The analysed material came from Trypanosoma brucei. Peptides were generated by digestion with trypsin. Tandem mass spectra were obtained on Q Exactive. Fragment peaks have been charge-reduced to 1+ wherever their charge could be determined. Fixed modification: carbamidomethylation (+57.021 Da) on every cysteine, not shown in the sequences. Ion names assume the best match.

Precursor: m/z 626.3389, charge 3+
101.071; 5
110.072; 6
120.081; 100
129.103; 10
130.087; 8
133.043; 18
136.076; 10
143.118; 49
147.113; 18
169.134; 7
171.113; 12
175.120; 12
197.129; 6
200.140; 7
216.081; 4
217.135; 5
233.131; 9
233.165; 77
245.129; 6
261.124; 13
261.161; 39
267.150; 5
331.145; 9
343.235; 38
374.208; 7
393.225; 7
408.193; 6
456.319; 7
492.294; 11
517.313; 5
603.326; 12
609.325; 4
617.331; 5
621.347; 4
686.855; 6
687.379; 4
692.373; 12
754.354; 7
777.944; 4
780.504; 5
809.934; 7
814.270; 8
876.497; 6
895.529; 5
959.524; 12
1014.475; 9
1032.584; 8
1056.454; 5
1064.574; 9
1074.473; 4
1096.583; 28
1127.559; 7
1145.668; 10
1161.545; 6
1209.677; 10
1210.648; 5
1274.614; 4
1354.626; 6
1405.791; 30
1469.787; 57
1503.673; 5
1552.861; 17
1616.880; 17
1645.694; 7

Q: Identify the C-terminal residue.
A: K, that is, lysine.

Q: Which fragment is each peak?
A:
147.113,y(1)
343.235,y(3)
456.319,y(4)
959.524,y(8)
1096.583,y(9)
1209.677,y(10)
1469.787,y(12)
261.161,b(2)
129.103,y(1)-H2O
130.087,y(1)-NH3
780.504,y(7)-CH4SO
895.529,y(8)-CH4SO
1032.584,y(9)-CH4SO
1145.668,y(10)-CH4SO
1405.791,y(12)-CH4SO
1552.861,y(13)-CH4SO
233.165,a(2)
169.134,int. PV-CO
197.129,int. PV
217.135,int. FP-CO
233.131,int. PY-CO
245.129,int. FP
261.124,int. PY
374.208,int. PYL
408.193,int. FPY
101.071,immonium Q
110.072,immonium H
120.081,immonium F
136.076,immonium Y

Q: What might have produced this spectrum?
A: LFFPYLHDM(+15.99)LQLPVK
Reliability: 99%